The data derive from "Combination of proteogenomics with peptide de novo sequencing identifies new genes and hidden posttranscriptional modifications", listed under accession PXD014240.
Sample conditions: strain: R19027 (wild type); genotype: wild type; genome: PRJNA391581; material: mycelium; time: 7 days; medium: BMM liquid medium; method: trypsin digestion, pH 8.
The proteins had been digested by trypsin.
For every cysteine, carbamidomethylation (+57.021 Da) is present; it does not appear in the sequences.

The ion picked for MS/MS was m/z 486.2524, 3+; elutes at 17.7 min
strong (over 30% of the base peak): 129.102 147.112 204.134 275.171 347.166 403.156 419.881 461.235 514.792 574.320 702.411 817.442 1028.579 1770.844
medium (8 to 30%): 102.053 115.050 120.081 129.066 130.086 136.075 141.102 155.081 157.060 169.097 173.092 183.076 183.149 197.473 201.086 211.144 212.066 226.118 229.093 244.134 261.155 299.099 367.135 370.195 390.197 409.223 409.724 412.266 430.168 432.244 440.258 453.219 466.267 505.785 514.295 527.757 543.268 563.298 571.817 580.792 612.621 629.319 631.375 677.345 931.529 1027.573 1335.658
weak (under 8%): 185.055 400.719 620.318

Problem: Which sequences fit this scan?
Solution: NSNNPLN[+0.9840]KLADGAK
Estimated probability: 98%

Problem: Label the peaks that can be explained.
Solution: 129.102 is y1-H2O, 130.086 is y1-NH3, 147.112 is y1, 185.055 is b2-NH3, 275.171 is y3, 299.099 is b3-NH3, 390.197 is y4, 409.223 is y8^2+, 430.168 is b4, 461.235 is y5, 505.785 is y10-NH3^2+, 514.295 is y10^2+, 574.320 is y6, 702.411 is y7, 817.442 is y8, 1027.573 is y10

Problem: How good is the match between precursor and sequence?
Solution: Taking 486.2512 as the calculated m/z, the error equals +2.5 ppm.

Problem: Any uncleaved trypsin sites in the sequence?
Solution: 1: after K8.